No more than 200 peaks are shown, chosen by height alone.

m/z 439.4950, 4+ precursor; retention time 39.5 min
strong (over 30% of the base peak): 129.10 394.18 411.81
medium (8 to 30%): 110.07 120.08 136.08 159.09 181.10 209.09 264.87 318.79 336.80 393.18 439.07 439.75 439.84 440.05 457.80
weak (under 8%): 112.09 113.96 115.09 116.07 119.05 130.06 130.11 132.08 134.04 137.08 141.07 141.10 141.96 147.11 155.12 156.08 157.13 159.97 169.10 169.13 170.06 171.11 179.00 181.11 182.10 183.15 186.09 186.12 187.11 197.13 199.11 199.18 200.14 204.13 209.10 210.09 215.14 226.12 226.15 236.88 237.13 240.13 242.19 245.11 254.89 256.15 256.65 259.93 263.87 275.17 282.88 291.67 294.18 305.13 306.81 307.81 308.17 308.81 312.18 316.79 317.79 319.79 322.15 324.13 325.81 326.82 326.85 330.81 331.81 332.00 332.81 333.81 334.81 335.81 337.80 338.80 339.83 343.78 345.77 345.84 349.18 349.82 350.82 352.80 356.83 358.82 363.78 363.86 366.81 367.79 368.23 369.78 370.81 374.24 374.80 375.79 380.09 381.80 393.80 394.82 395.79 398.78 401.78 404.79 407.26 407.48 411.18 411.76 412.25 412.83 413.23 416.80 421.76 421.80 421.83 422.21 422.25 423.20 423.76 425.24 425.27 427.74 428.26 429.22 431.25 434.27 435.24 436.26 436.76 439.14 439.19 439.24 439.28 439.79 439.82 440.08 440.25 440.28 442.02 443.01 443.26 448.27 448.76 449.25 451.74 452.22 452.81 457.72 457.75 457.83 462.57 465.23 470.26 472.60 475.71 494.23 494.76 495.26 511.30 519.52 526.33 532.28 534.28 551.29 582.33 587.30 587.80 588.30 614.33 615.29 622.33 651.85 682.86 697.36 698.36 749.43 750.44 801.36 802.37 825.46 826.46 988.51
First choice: EPILKWYKDAHVAKG, 99%
Calculated mass: 1753.9515 Da | Mass error: -0.4 ppm | Bonds covered: 11 of 14 | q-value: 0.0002 | Protein match: eIF5-mimic protein 2 (BZW1, Q7L1Q6) | Precursor neutral mass: 1753.951 Da
Peak identities: 136.08 imm Y | 110.07 imm H | 209.09 b2-H2O | 159.09 imm W | 204.13 y2 | 275.17 y3 | 291.67 y6²⁺ | 587.80 y10²⁺ | 374.24 y4 | 697.36 y7 | 494.76 y9²⁺ | 825.46 y8 | 511.30 y5 | 682.86 b11-NH3²⁺ | 588.30 y10²⁺ isotope | 435.24 parent-NH3⁴⁺ | 988.51 y9 | 137.08 imm Y isotope | 826.46 y8 isotope | 413.23 y8²⁺ | 256.15 y5²⁺ | 186.12 y2-H2O | 495.26 y9²⁺ isotope | 187.11 y2-NH3 | 582.33 y6 | 349.18 y7²⁺ | 749.43 b6-H2O | 472.60 y12³⁺ | 698.36 y7 isotope | 210.09 b2-H2O isotope | 651.85 y11²⁺ | 199.11 a2

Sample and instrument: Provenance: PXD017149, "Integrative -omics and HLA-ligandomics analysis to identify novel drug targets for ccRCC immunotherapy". The sample comes from Homo sapiens. Sample details: material: tumor tissue; clinical group: clear cell renal cell carcinoma; extract: HLA class II peptides (Tü39 and L243 immunoprecipitation). The samples were not digested with a protease. The mass spectrometer used was LTQ Orbitrap, with HCD as the fragmentation method.